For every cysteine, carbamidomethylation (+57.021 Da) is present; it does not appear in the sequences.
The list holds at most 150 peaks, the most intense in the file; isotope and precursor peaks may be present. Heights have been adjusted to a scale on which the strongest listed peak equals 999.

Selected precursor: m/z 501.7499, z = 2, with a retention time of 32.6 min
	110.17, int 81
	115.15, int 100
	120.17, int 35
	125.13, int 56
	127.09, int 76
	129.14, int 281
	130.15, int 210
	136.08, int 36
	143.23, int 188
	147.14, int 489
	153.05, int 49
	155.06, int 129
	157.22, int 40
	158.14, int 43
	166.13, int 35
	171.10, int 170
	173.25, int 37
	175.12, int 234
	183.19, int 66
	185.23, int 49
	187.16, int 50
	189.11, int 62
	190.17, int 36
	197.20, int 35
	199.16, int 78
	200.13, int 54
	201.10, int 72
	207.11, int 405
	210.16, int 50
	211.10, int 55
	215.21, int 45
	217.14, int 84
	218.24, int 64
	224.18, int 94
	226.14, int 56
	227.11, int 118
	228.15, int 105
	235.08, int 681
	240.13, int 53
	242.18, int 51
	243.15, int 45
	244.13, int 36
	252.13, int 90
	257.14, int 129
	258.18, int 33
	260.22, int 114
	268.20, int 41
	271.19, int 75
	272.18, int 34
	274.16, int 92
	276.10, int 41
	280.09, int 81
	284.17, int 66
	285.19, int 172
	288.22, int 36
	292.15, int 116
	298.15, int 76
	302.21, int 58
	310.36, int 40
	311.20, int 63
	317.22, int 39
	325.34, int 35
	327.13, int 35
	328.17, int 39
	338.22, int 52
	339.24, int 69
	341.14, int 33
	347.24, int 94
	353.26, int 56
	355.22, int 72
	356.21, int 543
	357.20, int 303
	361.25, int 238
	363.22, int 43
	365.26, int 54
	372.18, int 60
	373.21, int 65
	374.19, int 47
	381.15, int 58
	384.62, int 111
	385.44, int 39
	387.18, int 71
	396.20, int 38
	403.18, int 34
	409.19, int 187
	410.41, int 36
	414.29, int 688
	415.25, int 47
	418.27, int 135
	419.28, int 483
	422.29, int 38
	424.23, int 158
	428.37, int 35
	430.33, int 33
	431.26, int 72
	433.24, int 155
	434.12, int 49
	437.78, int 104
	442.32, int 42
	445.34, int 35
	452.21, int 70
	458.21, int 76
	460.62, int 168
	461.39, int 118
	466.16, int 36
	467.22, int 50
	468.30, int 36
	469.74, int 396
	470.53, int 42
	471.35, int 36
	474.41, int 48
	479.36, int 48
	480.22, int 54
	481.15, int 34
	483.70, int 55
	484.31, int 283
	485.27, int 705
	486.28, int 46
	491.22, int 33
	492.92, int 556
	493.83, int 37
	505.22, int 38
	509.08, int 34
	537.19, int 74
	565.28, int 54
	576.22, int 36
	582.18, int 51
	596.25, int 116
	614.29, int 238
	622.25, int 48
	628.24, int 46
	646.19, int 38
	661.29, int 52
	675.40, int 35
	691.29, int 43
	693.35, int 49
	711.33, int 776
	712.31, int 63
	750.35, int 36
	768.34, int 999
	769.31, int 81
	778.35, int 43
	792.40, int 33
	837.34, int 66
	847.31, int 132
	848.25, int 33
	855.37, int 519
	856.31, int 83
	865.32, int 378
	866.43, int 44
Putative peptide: M(ox)SGPEAGPLK 99%
Modified residues: oxidation on M1; Calculated mass: 1001.4852 Da; Mass error: +0.1 ppm; Bonds covered: 9 of 9; Source protein: Uncharacterized protein (SPN3US_0213, G5DEV6); Neutral mass: 1001.485 Da
Annotation: 147.14 -> y1, 260.22 -> y2, 414.29 -> y4, 485.27 -> y5, 614.29 -> y6, 711.33 -> y7, 356.21 -> y7^2, 768.34 -> y8, 855.37 -> y9, 235.08 -> b2, 292.15 -> b3, 646.19 -> b7, 129.14 -> y1-18, 242.18 -> y2-18, 339.24 -> y3-18, 596.25 -> y6-18, 693.35 -> y7-18, 750.35 -> y8-18, 628.24 -> b7-18, 207.11 -> a2, 492.92 -> precursor-18^2, 415.25 -> y4 13C, 486.28 -> y5 13C, 712.31 -> y7 13C, 769.31 -> y8 13C

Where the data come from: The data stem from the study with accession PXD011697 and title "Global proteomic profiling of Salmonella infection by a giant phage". Origin (species): Salmonella phage SPN3US. Experimental condition: material: cells; medium: M9CA medium with glucose. The protease used was trypsin. Acquisition was done on Orbitrap Fusion Lumos. Fragments were measured at unit resolution, so match them within 0.5 m/z.